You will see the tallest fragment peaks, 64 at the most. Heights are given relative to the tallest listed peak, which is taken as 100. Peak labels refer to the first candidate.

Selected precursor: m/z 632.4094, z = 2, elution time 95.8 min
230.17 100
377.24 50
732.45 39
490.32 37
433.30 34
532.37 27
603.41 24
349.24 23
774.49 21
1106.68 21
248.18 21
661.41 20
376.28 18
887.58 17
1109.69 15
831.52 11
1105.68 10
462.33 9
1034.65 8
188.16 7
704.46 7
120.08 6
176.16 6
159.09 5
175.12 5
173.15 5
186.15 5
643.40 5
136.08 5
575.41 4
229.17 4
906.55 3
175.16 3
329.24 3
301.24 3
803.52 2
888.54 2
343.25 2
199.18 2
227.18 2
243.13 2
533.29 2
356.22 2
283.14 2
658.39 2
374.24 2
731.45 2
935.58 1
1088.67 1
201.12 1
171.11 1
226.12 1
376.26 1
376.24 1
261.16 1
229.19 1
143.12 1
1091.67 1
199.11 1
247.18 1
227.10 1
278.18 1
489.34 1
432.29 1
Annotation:
* 120.08 = immonium F
* 199.18 = internal-LL-CO
* 227.18 = internal-LL
* 230.17 = tag ion
* 243.13 = internal-LE
* 349.24 = a1
* 356.22 = internal-LLE
* 376.28 = y1
* 377.24 = b1
* 433.30 = y2
* 462.33 = a2
* 490.32 = b2
* 532.37 = y3
* 575.41 = a3
* 603.41 = b3
* 643.40 = y4-H2O
* 661.41 = y4
* 704.46 = a4
* 732.45 = b4
* 774.49 = y5
* 803.52 = a5
* 831.52 = b5
* 887.58 = y6
* 888.54 = b6
Likeliest peptide: [TMT6plex]-FLLEVGK[TMT6plex] (firm, 99%)
Modified residues: a TMT 6/10/11-plex tag on the N-terminus and a TMT 6/10/11-plex tag on K7
Elemental formula: C55[13C]8H104N10[15N]2O14
Theoretical neutral mass: 1262.8004 Da
Mass error: +3.0 ppm
Explained intensity: 74%
Backbone bonds with an ion: 6 of 6
Protein: Synaptic vesicle glycoprotein 2C (Sv2c, Q69ZS6)
Protein positions: 346-352

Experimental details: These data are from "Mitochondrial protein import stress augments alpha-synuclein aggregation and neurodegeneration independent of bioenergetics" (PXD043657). The sample was sourced from Mus musculus. Conditions of this sample: material: spinal cord, Triton X-100 insoluble fraction; extract: 0.5% Triton X-100 insoluble fraction. Digest: trypsin. The experiment used Orbitrap Fusion Lumos as its mass spectrometer.